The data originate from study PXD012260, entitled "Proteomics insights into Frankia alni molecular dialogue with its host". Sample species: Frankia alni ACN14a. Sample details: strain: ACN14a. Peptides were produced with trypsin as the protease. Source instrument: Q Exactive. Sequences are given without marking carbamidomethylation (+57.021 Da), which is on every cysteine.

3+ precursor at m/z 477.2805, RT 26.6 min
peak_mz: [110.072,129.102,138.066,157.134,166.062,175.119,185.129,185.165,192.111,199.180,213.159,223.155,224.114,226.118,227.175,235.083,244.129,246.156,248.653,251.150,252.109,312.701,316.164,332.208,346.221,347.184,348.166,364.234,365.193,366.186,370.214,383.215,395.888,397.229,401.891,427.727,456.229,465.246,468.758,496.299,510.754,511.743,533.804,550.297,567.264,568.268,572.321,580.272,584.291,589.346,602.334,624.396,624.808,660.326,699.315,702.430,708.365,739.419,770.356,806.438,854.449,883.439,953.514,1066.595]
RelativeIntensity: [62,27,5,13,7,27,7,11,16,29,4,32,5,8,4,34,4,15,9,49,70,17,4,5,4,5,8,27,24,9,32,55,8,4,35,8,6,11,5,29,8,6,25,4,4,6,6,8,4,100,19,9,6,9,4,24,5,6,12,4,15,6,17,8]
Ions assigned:
175.119: y1+ +R
246.156: y2+ +A
383.215: y3+ +H
192.111: y3++
496.299: y4+ +I
248.653: y4++
624.396: y5+ +K
312.701: y5++
739.419: y6+ +D
370.214: y6++
854.449: y7+ +D
427.727: y7++
953.514: y8+ +V
1066.595: y9+ +L
533.804: y9++
602.334: y10++ +H
401.891: y10+++
227.175: b2+ +LL
364.234: b3+ +H
806.438: b7+
366.186: y3-NH3+
346.221: b3-H2O+
199.180: a2+
185.165: internal LV-CO
213.159: internal LV
223.155: internal LH-CO
244.129: internal DK
251.150: internal LH
465.246: internal HLVD
110.072: immonium H
Likeliest peptide: LLHLVDDKIHAR [99%]
Molecular formula: C64H108N20O17
Theoretical neutral mass: 1428.8201 Da
Mass error: -0.3 ppm
Cleavages seen: 10 of 11
Order not fixed by the main ion series: none
Further peaks fit a co-eluting peptide: LALDHLADQSGHR, 3+, precursor 478.25. Ions: b2+ 185.129, y4+ 456.229, b5+ 550.297, y5+ 584.291, y6+ 699.315, y7+ 770.356, y8+ 883.439